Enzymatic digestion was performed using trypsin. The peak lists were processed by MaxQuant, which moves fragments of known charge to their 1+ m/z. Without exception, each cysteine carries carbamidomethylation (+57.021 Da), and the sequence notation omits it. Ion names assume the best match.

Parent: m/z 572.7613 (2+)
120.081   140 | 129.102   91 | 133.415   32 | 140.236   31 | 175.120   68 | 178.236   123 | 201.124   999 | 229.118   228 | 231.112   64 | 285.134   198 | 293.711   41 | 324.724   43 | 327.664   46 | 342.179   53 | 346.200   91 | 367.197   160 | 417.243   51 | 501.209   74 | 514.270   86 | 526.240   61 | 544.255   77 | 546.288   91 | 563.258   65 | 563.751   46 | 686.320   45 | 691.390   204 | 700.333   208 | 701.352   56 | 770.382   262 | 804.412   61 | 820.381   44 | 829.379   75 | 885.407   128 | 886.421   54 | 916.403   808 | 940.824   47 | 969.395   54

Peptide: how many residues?
Peptide length = 10 residues.

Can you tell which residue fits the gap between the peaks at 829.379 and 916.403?
Gap of 87.024 observed, consistent with residue mass 87.032 for serine (S).

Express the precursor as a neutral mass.
With 1.00728 as the proton mass, (m/z − 1.00728) × 2 = 1143.508 Da.

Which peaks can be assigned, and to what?
367.197 [y3], 514.270 [y4], 700.333 [y6], 829.379 [y7], 916.403 [y8], 229.118 [b2], 129.102 [y1-H2O], 201.124 [a2], 563.751 [prec-H2O²⁺], 120.081 [imm(F)]

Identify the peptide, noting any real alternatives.
#1 DLSEGEFYGK - secure